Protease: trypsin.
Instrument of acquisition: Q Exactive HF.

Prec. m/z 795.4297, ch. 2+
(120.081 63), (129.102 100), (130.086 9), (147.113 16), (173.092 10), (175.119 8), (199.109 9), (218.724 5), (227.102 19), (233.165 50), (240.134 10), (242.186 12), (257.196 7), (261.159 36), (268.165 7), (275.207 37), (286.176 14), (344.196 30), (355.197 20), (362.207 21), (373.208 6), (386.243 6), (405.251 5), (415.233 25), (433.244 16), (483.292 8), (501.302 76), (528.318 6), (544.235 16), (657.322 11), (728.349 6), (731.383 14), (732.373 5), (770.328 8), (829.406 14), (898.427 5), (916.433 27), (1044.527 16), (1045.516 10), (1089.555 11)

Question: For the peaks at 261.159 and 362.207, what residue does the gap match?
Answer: Observed difference: 101.048. Matching residue: threonine (T). Residue mass: 101.048.

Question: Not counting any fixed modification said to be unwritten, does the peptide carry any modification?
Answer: No modifications to list.

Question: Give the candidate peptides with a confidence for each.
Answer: FLTALKGENDPEKK (firm)

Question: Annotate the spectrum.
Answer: 120.08 -> imm. F; 129.10 -> y1-H2O; 130.09 -> y1-NH3; 147.11 -> y1; 173.09 -> TA internal; 199.11 -> PE-CO internal; 227.10 -> PE internal; 233.17 -> a2; 242.19 -> LK internal; 257.20 -> y2-H2O; 261.16 -> b2; 268.17 -> LTA-H2O internal; 275.21 -> y2; 286.18 -> LTA internal; 344.20 -> b3-H2O; 355.20 -> PEK internal; 362.21 -> b3; 386.24 -> y3-H2O; 405.25 -> a4; 415.23 -> b4-H2O; 433.24 -> b4; 483.29 -> y4-H2O; 501.30 -> y4; 528.32 -> b5-H2O; 898.43 -> y8-H2O; 916.43 -> y8; 1044.53 -> y9; 1089.56 -> b10